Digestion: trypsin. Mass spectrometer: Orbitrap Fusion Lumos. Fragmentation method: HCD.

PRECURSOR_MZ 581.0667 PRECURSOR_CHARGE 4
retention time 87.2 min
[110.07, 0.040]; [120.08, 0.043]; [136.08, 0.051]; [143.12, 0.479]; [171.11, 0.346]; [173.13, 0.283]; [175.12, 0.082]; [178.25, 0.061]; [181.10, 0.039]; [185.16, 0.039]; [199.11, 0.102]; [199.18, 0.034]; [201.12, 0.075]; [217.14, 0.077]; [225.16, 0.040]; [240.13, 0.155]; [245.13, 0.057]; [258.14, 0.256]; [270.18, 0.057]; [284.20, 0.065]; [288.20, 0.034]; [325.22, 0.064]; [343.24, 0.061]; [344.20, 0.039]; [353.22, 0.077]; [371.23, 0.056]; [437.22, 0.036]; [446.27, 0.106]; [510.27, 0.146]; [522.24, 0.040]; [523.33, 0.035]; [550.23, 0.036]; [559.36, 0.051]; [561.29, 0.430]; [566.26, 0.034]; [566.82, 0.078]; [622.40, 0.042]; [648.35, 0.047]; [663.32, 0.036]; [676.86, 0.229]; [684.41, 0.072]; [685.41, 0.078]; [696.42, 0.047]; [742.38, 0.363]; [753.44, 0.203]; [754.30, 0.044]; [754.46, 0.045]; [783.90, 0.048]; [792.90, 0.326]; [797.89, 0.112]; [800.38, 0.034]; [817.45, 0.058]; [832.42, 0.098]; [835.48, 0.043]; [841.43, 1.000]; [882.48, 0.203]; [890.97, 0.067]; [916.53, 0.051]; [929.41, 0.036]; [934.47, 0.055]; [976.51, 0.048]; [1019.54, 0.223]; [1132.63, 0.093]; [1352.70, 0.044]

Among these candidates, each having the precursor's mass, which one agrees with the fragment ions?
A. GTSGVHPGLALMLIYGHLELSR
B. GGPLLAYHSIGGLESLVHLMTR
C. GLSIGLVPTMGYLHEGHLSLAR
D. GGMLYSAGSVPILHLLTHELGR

Answer: C
The number of matched b and y ions is 3 for A, 2 for B, 21 for C and 3 for D.

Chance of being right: 99%
Peak assignments:
175.12,y1
446.27,y4
559.36,y5
696.42,y6
753.44,y7
882.48,y8
1019.54,y9
510.27,y9^2
1132.63,y10
566.82,y10^2
648.35,y11^2
1352.70,y12
676.86,y12^2
742.38,y13^2
792.90,y14^2
841.43,y15^2
561.29,y15^3
890.97,y16^2
171.11,b2
258.14,b3
371.23,b4
783.90,y14-H2O^2
832.42,y15-H2O^2
240.13,b3-H2O
353.22,b4-H2O
523.33,b6-H2O
622.40,b7-H2O
143.12,a2
343.24,a4
173.13,int LS-CO
181.10,int PT-H2O
199.11,int PT
201.12,int LS
270.18,int GLV
284.20,int IGL
437.22,int LHEG
550.23,int PTMGY
663.32,int PTMGYL
110.07,imm(H)
136.08,imm(Y)